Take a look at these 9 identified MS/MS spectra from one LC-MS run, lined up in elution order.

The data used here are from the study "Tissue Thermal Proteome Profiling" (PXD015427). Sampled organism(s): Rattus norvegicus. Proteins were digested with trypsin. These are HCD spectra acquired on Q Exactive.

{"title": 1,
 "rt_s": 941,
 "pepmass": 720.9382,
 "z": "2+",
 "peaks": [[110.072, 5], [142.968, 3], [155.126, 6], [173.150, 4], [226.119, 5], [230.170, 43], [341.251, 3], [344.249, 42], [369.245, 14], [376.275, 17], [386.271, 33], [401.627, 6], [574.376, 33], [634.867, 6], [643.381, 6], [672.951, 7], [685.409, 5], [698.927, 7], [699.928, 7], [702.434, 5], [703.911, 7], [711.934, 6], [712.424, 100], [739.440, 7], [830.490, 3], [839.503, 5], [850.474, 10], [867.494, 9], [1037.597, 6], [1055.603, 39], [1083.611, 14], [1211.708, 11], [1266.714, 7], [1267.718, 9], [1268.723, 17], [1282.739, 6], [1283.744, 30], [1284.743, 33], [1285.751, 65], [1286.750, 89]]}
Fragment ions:
  376.275 y1
  574.376 y3
  702.434 y4
  830.490 y5
  1055.603 y7
  386.271 b1
  739.440 b4
  867.494 b5
  685.409 y4-NH3
  1037.597 y7-H2O
  850.474 b5-NH3
  839.503 a5
  711.934 prec-H2O++
  712.424 prec-NH3++
  230.170 tag ion
Suggested sequence: (+229.16)-RPQQQPTK(+229.16)
Estimated confidence: confident
Other candidates: none
Calculated monoisotopic mass: 1439.8614 Da
Explained intensity: 44%
Cleavages seen: 5 of 7
Source protein: Thioredoxin-related transmembrane protein 1 (Tmx1, A0A8I6A1Z5)
Protein positions: 283-290
Stretches of unproven order: P2-Q3, P6-T7

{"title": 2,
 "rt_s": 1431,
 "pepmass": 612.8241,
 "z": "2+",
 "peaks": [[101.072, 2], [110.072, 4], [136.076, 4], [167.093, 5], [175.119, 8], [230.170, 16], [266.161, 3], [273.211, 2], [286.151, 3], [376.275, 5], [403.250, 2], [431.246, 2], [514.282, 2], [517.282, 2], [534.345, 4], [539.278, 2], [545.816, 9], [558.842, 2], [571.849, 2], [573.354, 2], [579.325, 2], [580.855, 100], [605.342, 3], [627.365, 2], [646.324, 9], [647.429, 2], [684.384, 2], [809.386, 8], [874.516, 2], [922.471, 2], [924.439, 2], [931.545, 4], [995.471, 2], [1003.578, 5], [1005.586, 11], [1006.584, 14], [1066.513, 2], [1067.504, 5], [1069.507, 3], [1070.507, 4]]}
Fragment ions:
  175.119 y1
  579.325 y4
  924.439 y7
  517.282 b3
  646.324 b4
  809.386 b5
  922.471 b6
  286.151 y2-NH3
  273.211 a1
  101.072 Imm-Q
  136.076 Imm-Y
  230.170 tag ion
Suggested sequence: (+229.16)-ASEEYIQR
Estimated confidence: confident
Other candidates: none
Calculated monoisotopic mass: 1223.6349 Da
Explained intensity: 23%
Cleavages seen: 6 of 7
Stretches of unproven order: S2-E3

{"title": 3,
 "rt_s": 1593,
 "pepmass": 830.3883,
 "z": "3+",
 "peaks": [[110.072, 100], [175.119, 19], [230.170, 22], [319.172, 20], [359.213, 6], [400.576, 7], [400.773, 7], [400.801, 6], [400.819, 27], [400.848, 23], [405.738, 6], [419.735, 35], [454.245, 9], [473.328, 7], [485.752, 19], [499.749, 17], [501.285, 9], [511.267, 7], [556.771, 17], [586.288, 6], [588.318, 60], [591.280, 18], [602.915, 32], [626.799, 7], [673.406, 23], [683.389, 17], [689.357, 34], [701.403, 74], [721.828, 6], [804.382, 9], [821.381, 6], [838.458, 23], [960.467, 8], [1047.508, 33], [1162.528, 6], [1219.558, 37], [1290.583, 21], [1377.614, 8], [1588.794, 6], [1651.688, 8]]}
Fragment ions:
  175.119 y1
  319.172 y3
  689.357 y6
  804.382 y7
  960.467 y9
  1047.508 y10
  1162.528 y11
  1219.558 y12
  1290.583 y13
  1377.614 y14
  1651.688 y16
  359.213 b1
  501.285 b3
  588.318 b4
  701.403 b5
  838.458 b6
  419.735 b6++
  499.749 b7++
  556.771 b8++
  721.828 b12++
  683.389 b5-H2O
  591.280 b9-H2O++
  626.799 b10-H2O++
  673.406 a5
  110.072 Imm-H
  230.170 tag ion
Suggested sequence: (+229.16)-EAASIHC(+57.02)NSAGDSGVDLQEGSR
Estimated confidence: confident
Other candidates: none
Calculated monoisotopic mass: 2488.1451 Da
Explained intensity: 79%
Cleavages seen: 16 of 21
Source protein: Transforming, acidic coiled-coil containing protein 1 (Tacc1, A0ABK0LGK2)
Protein positions: 309-330
Stretches of unproven order: G14-V15, L17-E19, G20-S21

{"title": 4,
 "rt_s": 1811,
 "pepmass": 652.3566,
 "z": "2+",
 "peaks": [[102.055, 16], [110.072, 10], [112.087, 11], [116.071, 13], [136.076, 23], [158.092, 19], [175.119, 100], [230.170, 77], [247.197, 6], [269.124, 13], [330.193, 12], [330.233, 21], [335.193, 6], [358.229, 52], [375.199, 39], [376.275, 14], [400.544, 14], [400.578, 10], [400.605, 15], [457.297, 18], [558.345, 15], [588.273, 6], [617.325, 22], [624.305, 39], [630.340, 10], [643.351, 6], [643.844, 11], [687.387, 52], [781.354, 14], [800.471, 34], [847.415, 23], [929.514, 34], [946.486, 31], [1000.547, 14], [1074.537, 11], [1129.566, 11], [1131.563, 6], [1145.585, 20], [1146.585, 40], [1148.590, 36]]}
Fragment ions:
  175.119 y1
  375.199 y3
  617.325 y5
  847.415 y7
  946.486 y8
  358.229 b1
  457.297 b2
  558.345 b3
  687.387 b4
  800.471 b5
  929.514 b6
  1000.547 b7
  158.092 y1-NH3
  330.233 a1
  643.351 prec-H2O++
  643.844 prec-NH3++
  102.055 Imm-E
  112.087 Imm-R-NH3
  230.170 tag ion
Suggested sequence: (+229.16)-QVTELEAER
Estimated confidence: confident
Other candidates: none
Calculated monoisotopic mass: 1302.6982 Da
Explained intensity: 64%
Cleavages seen: 8 of 8
Source protein: TNFAIP3-interacting protein 1 (Tnip1, A6HEJ9)
Protein positions: 363-371
Stretches of unproven order: none

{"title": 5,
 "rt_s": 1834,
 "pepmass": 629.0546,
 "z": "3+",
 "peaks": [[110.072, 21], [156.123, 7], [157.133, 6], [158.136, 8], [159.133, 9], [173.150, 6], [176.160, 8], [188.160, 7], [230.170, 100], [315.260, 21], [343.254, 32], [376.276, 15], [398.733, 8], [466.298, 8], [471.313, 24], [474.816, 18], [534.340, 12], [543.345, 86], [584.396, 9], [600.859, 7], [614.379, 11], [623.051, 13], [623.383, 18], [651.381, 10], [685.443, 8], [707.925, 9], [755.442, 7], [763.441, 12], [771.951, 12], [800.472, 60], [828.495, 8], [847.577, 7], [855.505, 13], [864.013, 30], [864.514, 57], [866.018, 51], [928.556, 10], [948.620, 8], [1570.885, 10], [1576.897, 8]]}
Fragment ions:
  376.276 y1
  847.577 y3
  948.620 y4
  474.816 y4++
  543.345 y5++
  600.859 y6++
  651.381 y7++
  707.925 y8++
  771.951 y9++
  343.254 b1
  471.313 b2
  584.396 b3
  685.443 b4
  800.472 b5
  755.442 b9++
  466.298 y4-NH3++
  534.340 y5-H2O++
  763.441 y9-NH3++
  315.260 a1
  623.051 prec-H2O+++
  623.383 prec-NH3+++
  110.072 Imm-H
  230.170 tag ion
Suggested sequence: (+229.16)-IQLTDHTNK(+229.16)K(+229.16)
Estimated confidence: confident
Other candidates: none
Calculated monoisotopic mass: 1884.1401 Da
Explained intensity: 67%
Cleavages seen: 8 of 9
Source protein: Dipeptidyl peptidase 4 (Dpp4, P14740)
Protein positions: 435-444
Stretches of unproven order: N8-K9

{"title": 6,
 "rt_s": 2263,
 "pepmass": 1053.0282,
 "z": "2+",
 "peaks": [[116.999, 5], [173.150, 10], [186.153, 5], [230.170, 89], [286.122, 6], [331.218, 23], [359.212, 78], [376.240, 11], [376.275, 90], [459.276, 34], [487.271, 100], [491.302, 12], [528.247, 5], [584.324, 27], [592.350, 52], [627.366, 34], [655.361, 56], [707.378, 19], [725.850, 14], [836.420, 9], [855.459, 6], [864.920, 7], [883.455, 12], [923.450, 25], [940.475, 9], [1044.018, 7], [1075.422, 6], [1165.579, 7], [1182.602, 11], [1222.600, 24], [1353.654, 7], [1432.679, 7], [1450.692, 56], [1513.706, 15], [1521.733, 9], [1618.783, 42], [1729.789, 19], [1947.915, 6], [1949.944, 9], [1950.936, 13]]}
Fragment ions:
  376.275 y1
  491.302 y2
  592.350 y3
  707.378 y4
  836.420 y5
  923.450 y6
  1165.579 y8
  1222.600 y9
  1450.692 y11
  725.850 y11++
  1521.733 y12
  1618.783 y13
  359.212 b1
  487.271 b2
  584.324 b3
  655.361 b4
  883.455 b6
  940.475 b7
  1182.602 b9
  1513.706 b12
  1729.789 b14
  1432.679 y11-H2O
  864.920 y14-H2O++
  331.218 a1
  459.276 a2
  627.366 a4
  855.459 a6
  1044.018 prec-H2O++
  286.122 internal PMG
  528.247 internal PMGLE
  230.170 tag ion
Suggested sequence: (+229.16)-EQPAPMGLESEDTDK(+229.16)
Estimated confidence: confident
Other candidates: none
Calculated monoisotopic mass: 2104.0400 Da
Explained intensity: 92%
Cleavages seen: 12 of 14
Stretches of unproven order: P5-M6, L8-E9

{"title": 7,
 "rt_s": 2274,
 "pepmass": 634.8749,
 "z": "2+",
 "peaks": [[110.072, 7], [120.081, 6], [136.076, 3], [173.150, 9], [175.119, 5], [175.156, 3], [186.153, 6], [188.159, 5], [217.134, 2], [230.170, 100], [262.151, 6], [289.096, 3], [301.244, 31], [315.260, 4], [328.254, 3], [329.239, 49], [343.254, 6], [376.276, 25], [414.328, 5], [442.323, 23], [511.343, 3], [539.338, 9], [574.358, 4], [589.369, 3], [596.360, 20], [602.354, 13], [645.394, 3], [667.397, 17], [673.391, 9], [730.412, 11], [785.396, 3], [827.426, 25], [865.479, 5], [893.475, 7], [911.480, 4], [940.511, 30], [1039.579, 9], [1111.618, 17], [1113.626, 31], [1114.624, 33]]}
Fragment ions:
  376.276 y1
  539.338 y2
  596.360 y3
  667.397 y4
  827.426 y5
  940.511 y6
  329.239 b1
  442.323 b2
  602.354 b3
  673.391 b4
  730.412 b5
  893.475 b6
  301.244 a1
  414.328 a2
  574.358 a3
  645.394 a4
  865.479 a6
  289.096 internal C(+57.02)AG
  136.076 Imm-Y
  230.170 tag ion
Suggested sequence: (+229.16)-VIC(+57.02)AGYK(+229.16)
Estimated confidence: confident
Other candidates: none
Calculated monoisotopic mass: 1267.7364 Da
Explained intensity: 70%
Cleavages seen: 6 of 6
Source protein: Coagulation factor XI (F11, A0A0G2K4I9)
Protein positions: 523-529
Stretches of unproven order: none

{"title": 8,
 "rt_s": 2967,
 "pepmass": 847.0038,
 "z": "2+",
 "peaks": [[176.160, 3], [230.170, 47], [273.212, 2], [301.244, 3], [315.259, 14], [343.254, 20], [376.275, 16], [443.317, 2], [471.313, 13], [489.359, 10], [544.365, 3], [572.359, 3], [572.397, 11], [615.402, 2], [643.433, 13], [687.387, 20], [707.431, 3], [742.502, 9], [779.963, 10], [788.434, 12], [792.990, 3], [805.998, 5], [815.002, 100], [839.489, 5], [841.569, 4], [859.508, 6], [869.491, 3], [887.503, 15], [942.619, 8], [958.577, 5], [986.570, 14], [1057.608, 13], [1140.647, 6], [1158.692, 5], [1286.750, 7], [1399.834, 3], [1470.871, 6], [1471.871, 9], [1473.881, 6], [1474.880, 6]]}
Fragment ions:
  376.275 y1
  489.359 y2
  707.431 y4
  343.254 b1
  471.313 b2
  572.359 b3
  687.387 b4
  788.434 b5
  887.503 b6
  986.570 b7
  1057.608 b8
  572.397 y3-CH4SO
  643.433 y4-CH4SO
  742.502 y5-CH4SO
  841.569 y6-CH4SO
  942.619 y7-CH4SO
  1158.692 y9-CH4SO
  1286.750 y10-CH4SO
  869.491 b6-H2O
  1140.647 b9-CH4SO
  315.259 a1
  443.317 a2
  544.365 a3
  859.508 a6
  958.577 a7
  815.002 prec-CH4SO++
  230.170 tag ion
Suggested sequence: (+229.16)-IQTDTVVAM(+15.99)LK(+229.16)
Estimated confidence: confident
Other candidates: none
Calculated monoisotopic mass: 1691.9897 Da
Explained intensity: 86%
Cleavages seen: 10 of 10
Source protein: Porphobilinogen deaminase (Hmbs, P19356)
Protein positions: 33-43
Stretches of unproven order: none

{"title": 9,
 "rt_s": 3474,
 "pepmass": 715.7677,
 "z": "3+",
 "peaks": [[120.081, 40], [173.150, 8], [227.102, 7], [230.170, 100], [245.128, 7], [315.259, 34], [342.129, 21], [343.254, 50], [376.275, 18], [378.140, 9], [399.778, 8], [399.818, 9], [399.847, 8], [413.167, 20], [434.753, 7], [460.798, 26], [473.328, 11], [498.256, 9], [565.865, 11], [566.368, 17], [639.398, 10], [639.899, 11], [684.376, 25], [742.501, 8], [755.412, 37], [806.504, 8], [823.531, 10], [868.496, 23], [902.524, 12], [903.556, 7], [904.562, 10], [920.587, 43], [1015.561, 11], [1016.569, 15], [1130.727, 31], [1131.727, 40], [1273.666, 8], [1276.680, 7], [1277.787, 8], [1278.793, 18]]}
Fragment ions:
  376.275 y1
  473.328 y2
  823.531 y5
  920.587 y6
  460.798 y6++
  1130.727 y8
  565.865 y8++
  1277.787 y9
  639.398 y9++
  343.254 b1
  684.376 b4
  755.412 b5
  868.496 b6
  1015.561 b7
  806.504 y5-NH3
  903.556 y6-NH3
  315.259 a1
  227.102 internal PE
  245.128 internal FP
  342.129 internal PED
  413.167 internal PEDA
  120.081 Imm-F
  230.170 tag ion
  639.899 y9++ isotope
  1131.727 y8 isotope
Suggested sequence: (+229.16)-LPEDAIFPLPPPRPK(+229.16)
Estimated confidence: confident
Other candidates: none
Calculated monoisotopic mass: 2144.2763 Da
Explained intensity: 80%
Cleavages seen: 9 of 14
Stretches of unproven order: P2-D4, P8-L9, P11-R13